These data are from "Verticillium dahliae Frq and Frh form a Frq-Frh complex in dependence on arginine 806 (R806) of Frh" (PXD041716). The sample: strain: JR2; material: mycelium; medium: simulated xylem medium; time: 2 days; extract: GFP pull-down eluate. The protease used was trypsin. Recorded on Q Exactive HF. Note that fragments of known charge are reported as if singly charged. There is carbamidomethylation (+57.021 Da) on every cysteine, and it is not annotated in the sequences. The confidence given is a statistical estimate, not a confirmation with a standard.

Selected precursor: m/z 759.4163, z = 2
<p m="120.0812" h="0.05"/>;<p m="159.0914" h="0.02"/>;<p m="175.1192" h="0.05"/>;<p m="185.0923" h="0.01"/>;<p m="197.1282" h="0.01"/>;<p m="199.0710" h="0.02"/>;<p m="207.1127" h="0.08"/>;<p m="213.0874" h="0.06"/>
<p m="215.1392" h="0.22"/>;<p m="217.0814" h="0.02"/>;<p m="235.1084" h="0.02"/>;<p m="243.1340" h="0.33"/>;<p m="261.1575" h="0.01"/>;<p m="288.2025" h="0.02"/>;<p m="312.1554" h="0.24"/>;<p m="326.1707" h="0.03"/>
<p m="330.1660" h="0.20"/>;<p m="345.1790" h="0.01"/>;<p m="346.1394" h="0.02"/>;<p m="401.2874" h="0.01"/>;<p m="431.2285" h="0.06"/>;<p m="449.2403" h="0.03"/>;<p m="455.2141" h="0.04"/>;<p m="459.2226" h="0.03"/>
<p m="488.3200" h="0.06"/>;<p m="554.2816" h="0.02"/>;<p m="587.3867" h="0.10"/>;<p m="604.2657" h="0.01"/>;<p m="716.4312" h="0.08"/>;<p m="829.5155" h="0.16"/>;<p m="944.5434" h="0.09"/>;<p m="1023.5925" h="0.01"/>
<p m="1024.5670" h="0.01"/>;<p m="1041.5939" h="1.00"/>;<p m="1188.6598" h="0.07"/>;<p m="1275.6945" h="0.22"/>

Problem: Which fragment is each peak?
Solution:
y1	175.12
y2	288.20
y3	401.29
y4	488.32
y5	587.39
y6	716.43
y7	829.52
y8	944.54
y9	1041.59
y10	1188.66
y11	1275.69
b2	243.13
b3	330.17
y9-18	1023.59
y9-17	1024.57
b3-18	312.16
b4-18	459.22
a2	215.14
PD-28 internal	185.09
ES-18 internal	199.07
SF-28 internal	207.11
PD internal	213.09
ES internal	217.08
SF internal	235.11
PDL internal	326.17
PDLE internal	455.21
PDLEV internal	554.28
immonium F	120.08

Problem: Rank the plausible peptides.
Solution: LESFPDLEVSIIR 99%

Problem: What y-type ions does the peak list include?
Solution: y1, y2, y3, y4, y5, y6, y7, y8, y9, y10 and y11.

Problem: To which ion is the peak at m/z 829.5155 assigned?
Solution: The signal at m/z 829.5155 corresponds to y7, namely the last 7 residues (LEVSIIR), charge 1+.

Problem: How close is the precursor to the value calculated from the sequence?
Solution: The deviation from the calculated m/z of 759.4141 is +2.9 ppm.